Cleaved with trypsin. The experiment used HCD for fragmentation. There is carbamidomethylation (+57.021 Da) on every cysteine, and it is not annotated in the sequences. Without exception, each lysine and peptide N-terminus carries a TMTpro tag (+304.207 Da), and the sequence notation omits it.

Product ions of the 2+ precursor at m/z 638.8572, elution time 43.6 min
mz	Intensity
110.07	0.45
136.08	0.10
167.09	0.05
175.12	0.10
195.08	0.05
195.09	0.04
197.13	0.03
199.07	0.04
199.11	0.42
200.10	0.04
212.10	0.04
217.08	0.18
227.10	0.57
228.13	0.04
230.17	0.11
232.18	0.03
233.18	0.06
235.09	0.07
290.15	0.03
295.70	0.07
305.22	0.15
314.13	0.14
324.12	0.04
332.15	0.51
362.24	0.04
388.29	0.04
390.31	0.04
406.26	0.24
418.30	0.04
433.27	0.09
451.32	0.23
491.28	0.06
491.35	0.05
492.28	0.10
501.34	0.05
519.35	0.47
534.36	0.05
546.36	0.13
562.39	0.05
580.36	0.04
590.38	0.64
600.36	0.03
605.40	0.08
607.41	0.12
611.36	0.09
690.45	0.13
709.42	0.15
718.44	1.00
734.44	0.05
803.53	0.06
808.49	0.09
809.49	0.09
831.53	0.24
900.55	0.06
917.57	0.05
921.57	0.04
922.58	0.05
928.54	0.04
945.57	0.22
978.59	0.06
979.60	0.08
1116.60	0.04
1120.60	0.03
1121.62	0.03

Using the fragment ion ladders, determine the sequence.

The neutral mass is 1275.700 Da for the 2+ precursor at m/z 638.8572.

Series: b; read from: N-terminus; start: a proton (1.007):
b1 406.26: +405.25 = T with the terminal +304.21
b2 519.35: +113.09 = L/I
b3 590.38: +71.03 = A
b4 718.44: +128.06 = Q
b5 831.53: +113.09 = L/I
b6 945.57: +114.04 = N
Final b -> MH+ less water: 313.13 = residues left unassigned

Putting the steps together: TLAQLN(313.13 Da). This is not a full sequence. Read L as L or I.

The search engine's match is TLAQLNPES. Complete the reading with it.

- PES: calculated 313.127, observed 313.13
Its calculated mass is 1275.700 Da, and the precursor gives 1275.700.

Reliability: 0.99
Fragment ions:
m/z 199.11: internal PE-CO
m/z 200.10: internal AQ
m/z 212.10: internal NP
m/z 217.08: y2-H2O
m/z 227.10: internal PE
m/z 228.13: internal LN
m/z 235.09: y2
m/z 305.22: intact tag
m/z 314.13: y3-H2O
m/z 332.15: y3
m/z 406.26: b1
m/z 491.35: a2
m/z 501.34: b2-H2O
m/z 519.35: b2
m/z 562.39: a3
m/z 590.38: b3
m/z 690.45: a4
m/z 718.44: b4
m/z 803.53: a5
m/z 831.53: b5
m/z 917.57: a6
m/z 928.54: b6-NH3
m/z 945.57: b6